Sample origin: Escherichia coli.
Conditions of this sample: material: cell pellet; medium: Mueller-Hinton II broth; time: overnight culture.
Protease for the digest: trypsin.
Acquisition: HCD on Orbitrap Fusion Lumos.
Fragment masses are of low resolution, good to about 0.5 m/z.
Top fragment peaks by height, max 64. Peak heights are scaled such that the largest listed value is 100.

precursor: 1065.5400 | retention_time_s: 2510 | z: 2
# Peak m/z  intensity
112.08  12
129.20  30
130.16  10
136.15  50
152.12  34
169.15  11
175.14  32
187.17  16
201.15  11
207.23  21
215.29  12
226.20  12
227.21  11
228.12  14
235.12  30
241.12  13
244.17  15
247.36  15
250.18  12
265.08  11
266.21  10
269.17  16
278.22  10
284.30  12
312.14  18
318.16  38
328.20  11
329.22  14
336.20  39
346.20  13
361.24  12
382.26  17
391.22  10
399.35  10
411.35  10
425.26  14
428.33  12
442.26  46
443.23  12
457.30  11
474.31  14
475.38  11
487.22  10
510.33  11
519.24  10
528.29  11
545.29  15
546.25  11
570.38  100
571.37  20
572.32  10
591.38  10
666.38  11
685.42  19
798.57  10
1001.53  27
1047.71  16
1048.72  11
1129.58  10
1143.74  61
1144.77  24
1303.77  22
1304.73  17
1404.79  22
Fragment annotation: 175.14 [y1] | 442.26 [y4] | 570.38 [y5] | 685.42 [y6] | 798.57 [y7] | 1143.74 [y10] | 1303.77 [y11] | 1404.79 [y12] | 235.12 [b2] | 336.20 [b3] | 328.20 [y3-NH3] | 425.26 [y4-NH3] | 318.16 [b3-H2O] | 545.29 [b5-H2O] | 207.23 [a2] | 136.15 [Y immonium] | 443.23 [y4 iso1] | 571.37 [y5 iso1] | 1144.77 [y10 iso1] | 1304.73 [y11 iso1]
Peptide call: AYTLNYTC[Carbamidomethyl]PTFIDKPGIR
Match confidence: 99%
Protein match: DNA mismatch repair protein MutS (mutS, Q9S6P8)
Protein positions: 562-579
Protein's organism: Escherichia coli
Measured neutral mass: 2129.065 Da